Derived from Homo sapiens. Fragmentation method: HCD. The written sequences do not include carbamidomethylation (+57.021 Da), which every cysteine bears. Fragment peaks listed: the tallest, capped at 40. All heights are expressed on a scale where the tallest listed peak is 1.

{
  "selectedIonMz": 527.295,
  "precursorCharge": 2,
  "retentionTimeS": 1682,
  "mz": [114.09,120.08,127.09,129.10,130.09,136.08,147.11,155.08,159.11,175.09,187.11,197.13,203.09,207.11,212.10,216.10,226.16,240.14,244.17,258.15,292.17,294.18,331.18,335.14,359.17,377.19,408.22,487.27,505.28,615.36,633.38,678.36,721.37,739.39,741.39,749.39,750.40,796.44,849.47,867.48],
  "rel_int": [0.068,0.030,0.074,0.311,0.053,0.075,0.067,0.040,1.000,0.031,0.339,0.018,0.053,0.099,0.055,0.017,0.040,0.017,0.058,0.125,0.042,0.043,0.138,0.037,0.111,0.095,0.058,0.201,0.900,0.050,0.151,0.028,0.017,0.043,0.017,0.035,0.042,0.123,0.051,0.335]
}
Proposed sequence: SVAYKPGGFK
Certainty: 0.99
Alternative assignments: -
Theoretical neutral mass: 1052.5655 Da
Protein: Claudin-18 (CLDN18, P56856)
Residues: 217-226
Order not shown by the fragments: S1-V2
Peaks accounted for: 159.11 a2+; 505.28 y5+; 187.11 b2+; 867.48 y8+; 129.10 y1-H2O+; 633.38 y6+; 258.15 b3+; 796.44 y7+; 359.17 internal PGGF; 136.08 imm Y; 127.09 internal PG-CO; 147.11 y1+; 408.22 y4+; 212.10 internal PGG; 130.09 y1-NH3+; 294.18 y2+; 292.17 internal YK; 155.08 internal PG; 226.16 internal KP; 120.08 imm F; 240.14 b3-H2O+